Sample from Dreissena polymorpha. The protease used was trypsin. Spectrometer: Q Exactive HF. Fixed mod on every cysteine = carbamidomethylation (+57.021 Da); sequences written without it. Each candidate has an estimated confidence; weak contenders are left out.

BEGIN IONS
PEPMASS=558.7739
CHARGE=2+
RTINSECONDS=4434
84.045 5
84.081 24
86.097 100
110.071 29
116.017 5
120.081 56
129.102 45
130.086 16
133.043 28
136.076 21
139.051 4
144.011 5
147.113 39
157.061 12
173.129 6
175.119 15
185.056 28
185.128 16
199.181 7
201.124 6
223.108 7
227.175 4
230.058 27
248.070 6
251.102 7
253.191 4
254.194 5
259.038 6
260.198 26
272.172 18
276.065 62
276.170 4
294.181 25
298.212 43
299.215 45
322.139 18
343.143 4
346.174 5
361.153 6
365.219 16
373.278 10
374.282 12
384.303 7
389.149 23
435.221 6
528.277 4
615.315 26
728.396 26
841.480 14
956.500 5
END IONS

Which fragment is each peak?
{"y1": 147.113, "y2": 294.181, "y3": 365.219, "y4": 528.277, "y5": 615.315, "y6": 728.396, "y7": 841.480, "y8": 956.500, "b2": 276.065, "b3": 389.149, "y1-H2O": 129.102, "y1-NH3": 130.086, "y2-H2O": 276.170, "a1": 133.043, "a2": 248.070, "a3": 361.153, "int(LS-CO)": 173.129, "int(IL-CO)": 199.181, "int(LS)": 201.124, "int(SY-CO)": 223.108, "int(IL)": 227.175, "int(SY)": 251.102, "int(SYA)": 322.139, "int(LSYA)": 435.221, "imm. K-NH3": 84.081, "imm. L/I": 86.097, "imm. F": 120.081, "imm. Y": 136.076}

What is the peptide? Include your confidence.
CDILSYAFK (prob. 0.99)

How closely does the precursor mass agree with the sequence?
Compared with the calculated m/z (558.7733), the error amounts to +1.0 ppm.